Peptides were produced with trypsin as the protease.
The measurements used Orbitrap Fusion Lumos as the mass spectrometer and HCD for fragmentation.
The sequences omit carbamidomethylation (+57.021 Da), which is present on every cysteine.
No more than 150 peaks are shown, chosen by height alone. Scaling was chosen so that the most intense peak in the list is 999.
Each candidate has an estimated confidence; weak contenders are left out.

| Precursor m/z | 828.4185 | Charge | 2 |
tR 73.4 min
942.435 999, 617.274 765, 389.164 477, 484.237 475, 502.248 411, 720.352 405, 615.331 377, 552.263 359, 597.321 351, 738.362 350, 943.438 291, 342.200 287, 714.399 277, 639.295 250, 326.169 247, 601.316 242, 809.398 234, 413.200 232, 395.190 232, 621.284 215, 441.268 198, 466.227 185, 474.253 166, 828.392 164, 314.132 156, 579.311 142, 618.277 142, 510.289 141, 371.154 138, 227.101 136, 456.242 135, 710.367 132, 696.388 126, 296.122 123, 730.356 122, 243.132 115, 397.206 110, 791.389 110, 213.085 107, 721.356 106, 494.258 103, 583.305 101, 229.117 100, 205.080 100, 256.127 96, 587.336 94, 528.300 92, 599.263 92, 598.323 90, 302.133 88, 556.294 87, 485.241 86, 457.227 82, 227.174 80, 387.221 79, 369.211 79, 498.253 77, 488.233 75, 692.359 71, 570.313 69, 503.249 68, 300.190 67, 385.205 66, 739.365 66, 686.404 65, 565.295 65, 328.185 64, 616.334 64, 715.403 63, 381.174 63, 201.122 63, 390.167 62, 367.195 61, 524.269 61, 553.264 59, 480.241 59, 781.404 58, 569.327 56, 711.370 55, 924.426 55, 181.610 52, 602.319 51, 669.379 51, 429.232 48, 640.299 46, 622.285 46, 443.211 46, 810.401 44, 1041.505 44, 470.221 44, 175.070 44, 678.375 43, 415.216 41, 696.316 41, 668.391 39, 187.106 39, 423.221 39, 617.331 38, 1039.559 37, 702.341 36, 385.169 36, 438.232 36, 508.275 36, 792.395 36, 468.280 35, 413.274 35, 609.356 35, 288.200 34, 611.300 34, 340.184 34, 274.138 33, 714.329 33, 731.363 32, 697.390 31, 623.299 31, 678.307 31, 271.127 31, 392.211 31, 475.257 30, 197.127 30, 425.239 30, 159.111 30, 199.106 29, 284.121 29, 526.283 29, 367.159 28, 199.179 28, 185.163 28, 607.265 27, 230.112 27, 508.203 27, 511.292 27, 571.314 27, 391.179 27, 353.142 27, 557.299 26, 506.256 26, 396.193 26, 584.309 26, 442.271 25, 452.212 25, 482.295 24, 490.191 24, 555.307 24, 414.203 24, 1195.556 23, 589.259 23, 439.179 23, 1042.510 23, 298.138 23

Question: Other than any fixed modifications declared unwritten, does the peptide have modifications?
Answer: Modifications to report: none.

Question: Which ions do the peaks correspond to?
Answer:
b2 175.070
y2 205.080
b3-18 256.127
b3 274.138
int SVD-18 284.121
int PES-18 296.122
int SVD 302.133
int PES 314.132
int PDL 326.169
int VDI 328.185
int LPE 340.184
int DIL 342.200
b4-18 371.154
b4 389.164
b4 M+1 390.167
y4 391.179
int PESV 413.200
int PESV M+1 414.203
int SVDI 415.216
int PDLP 423.221
int LVPD 425.239
int VDIL 441.268
int VDIL M+1 442.271
a5 474.253
a5 M+1 475.257
b5-18 484.237
b5-18 M+1 485.241
b5 502.248
b5 M+1 503.249
int PDLPE 552.263
int PDLPE M+1 553.264
a6 587.336
b6-18 597.321
b6-18 M+1 598.323
y6-18 599.263
b6 615.331
b6 M+1 616.334
y6 617.274
y6 M+1 618.277
int PDLPES 639.295
int PDLPES M+1 640.299
a7 686.404
b7-18 696.388
b7-18 M+1 697.390
b7 714.399
b7 M+1 715.403
y7 730.356
y7 M+1 731.363
y9-18 924.426
y9 942.435
y9 M+1 943.438
b10 1039.559
y10 1041.505
y10 M+1 1042.510

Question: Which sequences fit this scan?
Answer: SSVDILVPDLPESVAD [0.99]

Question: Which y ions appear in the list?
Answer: y2, y4, y6, y7, y9 and y10.

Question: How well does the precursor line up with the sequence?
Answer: -4.6 ppm, based on a calculated m/z of 828.4224.